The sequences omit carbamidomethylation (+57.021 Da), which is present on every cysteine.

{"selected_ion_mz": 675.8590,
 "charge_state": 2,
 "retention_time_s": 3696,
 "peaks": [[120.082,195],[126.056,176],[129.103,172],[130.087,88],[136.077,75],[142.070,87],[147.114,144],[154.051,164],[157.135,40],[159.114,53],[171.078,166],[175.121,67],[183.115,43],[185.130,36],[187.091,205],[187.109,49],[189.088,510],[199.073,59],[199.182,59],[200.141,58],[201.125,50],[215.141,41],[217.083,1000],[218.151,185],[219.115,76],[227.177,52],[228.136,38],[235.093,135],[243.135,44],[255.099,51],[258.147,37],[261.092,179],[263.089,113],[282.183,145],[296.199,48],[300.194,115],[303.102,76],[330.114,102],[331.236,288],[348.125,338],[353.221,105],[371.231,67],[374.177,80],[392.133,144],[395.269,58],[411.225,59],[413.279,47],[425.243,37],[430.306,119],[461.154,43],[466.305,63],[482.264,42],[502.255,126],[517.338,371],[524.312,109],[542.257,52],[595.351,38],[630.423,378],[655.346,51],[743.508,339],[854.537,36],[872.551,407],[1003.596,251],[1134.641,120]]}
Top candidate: SEMMEILSVLAK
Chance of being right: 99%
Other possibilities: none
Molecular formula: C58H103N13O19S2; Monoisotopic mass: 1349.6935 Da; Mass error: +7.4 ppm; Share of listed intensity explained: 74%; Bonds covered: 10 of 11; From protein: Protein unc-45 homolog A (UNC45A, Q9H3U1); Location: 903-914; Organism: Homo sapiens; Order taken from the database: S1-E2
Explained peaks: 147.11 -> y1 | 218.15 -> y2 | 331.24 -> y3 | 430.31 -> y4 | 517.34 -> y5 | 630.42 -> y6 | 743.51 -> y7 | 872.55 -> y8 | 1003.60 -> y9 | 1134.64 -> y10 | 217.08 -> b2 | 348.13 -> b3 | 129.10 -> y1-H2O | 130.09 -> y1-NH3 | 200.14 -> y2-H2O | 201.13 -> y2-NH3 | 413.28 -> y4-NH3 | 854.54 -> y8-H2O | 199.07 -> b2-H2O | 330.11 -> b3-H2O | 461.15 -> b4-H2O | 189.09 -> a2 | 157.14 -> internal LA-CO | 159.11 -> internal SV-CO | 185.13 -> internal LA | 187.11 -> internal SV | 199.18 -> internal IL-CO | 215.14 -> internal EI-CO | 227.18 -> internal IL | 235.09 -> internal MM-CO | 243.14 -> internal EI | 261.09 -> internal EM | 263.09 -> internal MM | 282.18 -> internal LSV-H2O | 300.19 -> internal LSV | 371.23 -> internal SVLA | 374.18 -> internal MEI | 392.13 -> internal EMM

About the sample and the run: Sample from Homo sapiens. Fragmentation method: HCD.